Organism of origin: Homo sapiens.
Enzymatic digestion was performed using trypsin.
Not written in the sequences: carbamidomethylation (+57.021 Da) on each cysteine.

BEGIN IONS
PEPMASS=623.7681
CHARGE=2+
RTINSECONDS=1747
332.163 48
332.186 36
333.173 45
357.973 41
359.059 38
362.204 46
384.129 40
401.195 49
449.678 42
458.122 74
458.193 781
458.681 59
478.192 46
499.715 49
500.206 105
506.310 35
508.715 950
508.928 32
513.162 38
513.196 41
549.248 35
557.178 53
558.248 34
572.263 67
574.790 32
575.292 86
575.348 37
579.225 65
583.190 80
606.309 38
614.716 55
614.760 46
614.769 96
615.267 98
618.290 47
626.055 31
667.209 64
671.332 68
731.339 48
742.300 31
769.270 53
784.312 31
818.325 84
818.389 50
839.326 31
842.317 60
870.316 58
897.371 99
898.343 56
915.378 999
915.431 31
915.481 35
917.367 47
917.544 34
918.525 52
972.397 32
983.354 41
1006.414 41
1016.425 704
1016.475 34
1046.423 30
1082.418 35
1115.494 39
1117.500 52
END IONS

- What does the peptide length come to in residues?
  It contains 10 residues.

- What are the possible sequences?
  MVTPY[Phospho]ANGWK (98%)

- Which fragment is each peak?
  * 915.378 = y7+
* 508.715 = y8++
* 458.193 = y7++
* 1016.425 = y8+
* 500.206 = y8-NH3++
* 615.267 = precursor-H2O++ iso1
* 614.769 = precursor-H2O++
* 575.292 = y5+
* 818.325 = y6+
* 583.190 = PY[Phospho]ANG internal
* 898.343 = y7-NH3+
* 769.270 = PY[Phospho]ANGW internal
* 499.715 = y8-H2O++
* 332.163 = b3+
* 449.678 = y7-NH3++
* 1115.494 = y9+
* 1082.418 = b9-H2O+
* 549.248 = y9-H2O++
* 558.248 = y9++